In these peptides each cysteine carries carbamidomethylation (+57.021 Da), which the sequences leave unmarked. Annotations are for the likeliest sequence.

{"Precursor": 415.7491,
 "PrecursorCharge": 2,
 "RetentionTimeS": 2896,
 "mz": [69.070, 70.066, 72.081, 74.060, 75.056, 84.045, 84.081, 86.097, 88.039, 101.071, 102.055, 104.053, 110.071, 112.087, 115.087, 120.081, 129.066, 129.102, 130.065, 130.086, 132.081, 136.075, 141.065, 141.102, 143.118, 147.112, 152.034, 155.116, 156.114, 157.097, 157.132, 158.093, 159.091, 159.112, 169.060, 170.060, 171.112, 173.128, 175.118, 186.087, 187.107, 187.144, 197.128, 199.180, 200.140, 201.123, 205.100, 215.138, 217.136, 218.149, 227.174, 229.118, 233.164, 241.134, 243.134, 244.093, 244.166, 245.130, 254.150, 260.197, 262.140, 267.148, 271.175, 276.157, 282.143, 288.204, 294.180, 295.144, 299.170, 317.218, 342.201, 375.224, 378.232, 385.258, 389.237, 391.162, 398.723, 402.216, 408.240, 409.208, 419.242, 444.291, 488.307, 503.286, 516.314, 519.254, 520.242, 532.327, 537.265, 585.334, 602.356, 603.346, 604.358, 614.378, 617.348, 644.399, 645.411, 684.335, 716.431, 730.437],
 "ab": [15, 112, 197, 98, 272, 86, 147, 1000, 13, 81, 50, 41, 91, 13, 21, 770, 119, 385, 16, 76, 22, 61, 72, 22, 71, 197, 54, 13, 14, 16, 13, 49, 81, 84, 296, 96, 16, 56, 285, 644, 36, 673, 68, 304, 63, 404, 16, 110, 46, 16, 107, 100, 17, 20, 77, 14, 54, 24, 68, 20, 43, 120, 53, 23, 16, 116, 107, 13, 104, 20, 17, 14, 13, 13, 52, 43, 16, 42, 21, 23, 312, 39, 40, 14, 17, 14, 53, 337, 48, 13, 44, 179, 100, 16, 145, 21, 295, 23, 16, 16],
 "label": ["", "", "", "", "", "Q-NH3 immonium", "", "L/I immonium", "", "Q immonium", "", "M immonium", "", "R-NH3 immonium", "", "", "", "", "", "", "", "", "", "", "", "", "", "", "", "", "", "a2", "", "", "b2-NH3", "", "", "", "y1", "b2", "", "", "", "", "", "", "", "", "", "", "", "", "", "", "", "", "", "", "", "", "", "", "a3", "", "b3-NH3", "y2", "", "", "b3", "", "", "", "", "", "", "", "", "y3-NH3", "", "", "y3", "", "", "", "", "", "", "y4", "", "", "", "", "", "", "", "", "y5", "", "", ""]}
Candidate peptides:
- GQLIMIR (confidence 98%)
Precursor mass error: -0.9 ppm; Matched intensity: 36%; Cleavages seen: 5 of 6; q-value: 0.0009; Order taken from the database: G1-Q2
Probable second peptide in the scan: TLELLDK (2+), giving y1 147.11, b2 215.14, y2 262.14, y3 375.22, y4 488.31, y5 617.35, y6 730.44

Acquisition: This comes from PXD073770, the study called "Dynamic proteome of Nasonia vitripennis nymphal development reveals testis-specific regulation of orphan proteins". The biological material was derived from Nasonia vitripennis. Digestion of the proteins employed trypsin. These spectra were measured on Q Exactive HF.